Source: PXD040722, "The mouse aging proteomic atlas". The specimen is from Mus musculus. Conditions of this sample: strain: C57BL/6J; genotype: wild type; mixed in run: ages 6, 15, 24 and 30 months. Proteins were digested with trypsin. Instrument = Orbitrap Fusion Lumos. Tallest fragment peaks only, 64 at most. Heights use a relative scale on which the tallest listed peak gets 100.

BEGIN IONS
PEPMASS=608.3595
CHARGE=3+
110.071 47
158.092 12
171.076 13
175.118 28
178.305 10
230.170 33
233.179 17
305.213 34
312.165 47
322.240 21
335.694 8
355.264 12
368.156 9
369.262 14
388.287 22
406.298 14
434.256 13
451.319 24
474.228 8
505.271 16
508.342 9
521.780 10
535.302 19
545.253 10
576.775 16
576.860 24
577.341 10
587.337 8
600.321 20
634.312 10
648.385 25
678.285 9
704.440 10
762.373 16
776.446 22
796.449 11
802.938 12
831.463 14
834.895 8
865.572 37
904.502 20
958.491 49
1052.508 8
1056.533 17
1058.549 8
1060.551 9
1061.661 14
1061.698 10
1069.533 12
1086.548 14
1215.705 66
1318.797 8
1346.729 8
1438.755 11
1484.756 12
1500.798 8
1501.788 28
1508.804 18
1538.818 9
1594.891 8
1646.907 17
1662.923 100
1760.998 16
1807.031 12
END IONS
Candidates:
- (tmtpro)-K(tmtpro)QPVQETTAGR: confident
Modifications: a TMTpro tag on the N-terminus and a TMTpro tag on K1
Elemental formula: C66[13C]14H137N19[15N]4O24
Calculated mass: 1822.0558 Da
Cleavages seen: 6 of 10
From protein: Vascular endothelial growth factor receptor 1 (Flt1, P35969)
Position in protein: 341-351
Observed mass: 1822.057 Da
Peak labels: 158.092 is y1-NH3; 175.118 is y1; 305.213 is tag ion; 369.262 is b1++; 505.271 is y5; 634.312 is y6; 762.373 is y7; 865.572 is b2; 958.491 is y9; 1061.698 is b4; 1069.533 is y10-NH3; 1086.548 is y10; 1318.797 is b6